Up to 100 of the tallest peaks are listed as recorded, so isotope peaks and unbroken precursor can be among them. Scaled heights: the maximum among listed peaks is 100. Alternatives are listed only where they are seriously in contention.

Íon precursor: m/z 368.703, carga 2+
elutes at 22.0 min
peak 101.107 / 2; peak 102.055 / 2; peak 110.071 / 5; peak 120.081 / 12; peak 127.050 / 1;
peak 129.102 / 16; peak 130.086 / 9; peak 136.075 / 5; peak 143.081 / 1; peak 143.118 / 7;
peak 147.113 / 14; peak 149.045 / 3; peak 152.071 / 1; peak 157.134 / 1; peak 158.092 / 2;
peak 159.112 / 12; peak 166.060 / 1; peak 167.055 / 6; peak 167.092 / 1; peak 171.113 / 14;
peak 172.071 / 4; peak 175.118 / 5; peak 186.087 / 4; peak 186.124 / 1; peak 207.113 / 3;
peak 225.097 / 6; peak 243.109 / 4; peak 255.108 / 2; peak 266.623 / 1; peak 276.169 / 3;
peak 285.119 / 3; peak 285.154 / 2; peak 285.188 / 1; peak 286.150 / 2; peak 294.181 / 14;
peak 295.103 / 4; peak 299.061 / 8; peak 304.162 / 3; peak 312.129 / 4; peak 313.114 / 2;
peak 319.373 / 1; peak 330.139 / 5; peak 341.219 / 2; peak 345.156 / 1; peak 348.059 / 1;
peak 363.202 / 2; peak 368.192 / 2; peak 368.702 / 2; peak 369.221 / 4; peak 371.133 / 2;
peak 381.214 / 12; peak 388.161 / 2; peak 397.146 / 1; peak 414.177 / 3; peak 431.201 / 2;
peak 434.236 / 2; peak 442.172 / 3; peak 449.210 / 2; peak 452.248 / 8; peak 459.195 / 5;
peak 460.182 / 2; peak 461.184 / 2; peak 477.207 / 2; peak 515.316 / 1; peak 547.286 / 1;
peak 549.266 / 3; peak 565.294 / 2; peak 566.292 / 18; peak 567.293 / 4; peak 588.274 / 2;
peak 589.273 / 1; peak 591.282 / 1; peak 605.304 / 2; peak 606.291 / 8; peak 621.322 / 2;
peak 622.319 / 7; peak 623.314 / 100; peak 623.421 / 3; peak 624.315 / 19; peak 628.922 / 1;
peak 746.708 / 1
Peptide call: IGNASFK
P(correct): 0.99
Mods: none | Formula: C33H53N9O10 | Explained intensity: 67% | Cleavages seen: 6 of 6 | Neutral mass: 735.391 Da | Residues whose order the peaks leave open: none
Fragment matches:
* 623.314 = y6
* 624.315 = y6 M+1
* 566.292 = y5
* 129.102 = y1-H2O
* 294.181 = y2
* 147.113 = y1
* 171.113 = b2
* 120.081 = Imm-F
* 381.214 = y3
* 130.086 = y1-NH3
* 452.248 = y4
* 606.291 = y6-NH3
* 143.118 = a2
* 330.139 = int(GNAS)
* 243.109 = int(GNA)
* 567.293 = y5 M+1
* 172.071 = int(GN)
* 186.087 = int(NA)
* 549.266 = y5-NH3
* 276.169 = y2-H2O
* 368.702 = precursor²⁺
* 363.202 = y3-H2O
* 605.304 = y6-H2O
* 101.107 = Imm-K
* 285.154 = b3
* 158.092 = int(NA-CO)
* 434.236 = y4-H2O

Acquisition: The sample derives from Marchantia polymorpha. The sample: run type: fraction series; material: thallus with rhizoids; pooled conditions: Tak-1, Tak-2, Mpfer-1, Mpmri-1; extract: strong cation exchange fractionation; fraction: SCX fraction 8. Protein digestion was performed with trypsin. Setup: Q Exactive Plus, HCD.